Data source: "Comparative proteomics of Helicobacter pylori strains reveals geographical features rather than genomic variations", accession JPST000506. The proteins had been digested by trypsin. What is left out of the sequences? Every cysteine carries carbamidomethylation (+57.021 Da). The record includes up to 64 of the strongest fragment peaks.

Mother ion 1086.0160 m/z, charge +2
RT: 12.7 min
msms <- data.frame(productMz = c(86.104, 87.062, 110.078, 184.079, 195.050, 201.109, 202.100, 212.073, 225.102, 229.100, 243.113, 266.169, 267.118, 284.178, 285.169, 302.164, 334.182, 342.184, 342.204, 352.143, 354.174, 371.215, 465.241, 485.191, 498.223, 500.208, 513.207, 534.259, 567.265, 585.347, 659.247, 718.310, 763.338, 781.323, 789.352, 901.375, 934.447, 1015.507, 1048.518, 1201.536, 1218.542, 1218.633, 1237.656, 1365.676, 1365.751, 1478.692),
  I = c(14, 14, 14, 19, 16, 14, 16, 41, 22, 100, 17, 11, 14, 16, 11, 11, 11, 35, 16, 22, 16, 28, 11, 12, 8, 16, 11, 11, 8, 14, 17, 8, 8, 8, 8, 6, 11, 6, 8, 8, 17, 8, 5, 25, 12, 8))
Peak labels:
201.109 → a2
212.073 → b2-NH3
225.102 → int. SH
229.100 → b2
266.169 → y2-H2O
284.178 → y2
302.164 → int. GMI
334.182 → int. LYG
342.184 → b3
352.143 → int. YGM
354.174 → y3-NH3
371.215 → y3
585.347 → y5
789.352 → b7-NH3
934.447 → y8
1048.518 → y9
1218.633 → y11
1237.656 → b11
1365.676 → y12
ID: NNLYGMIFGLNSFDITSHK
Match probability: 99%
PTMs: none
Molecular formula: C98H147N25O29S
Intensity explained: 56%
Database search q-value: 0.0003
Order taken from the database: Y4-I7, G9-L10, S12-D14, I15-T16, H18-K19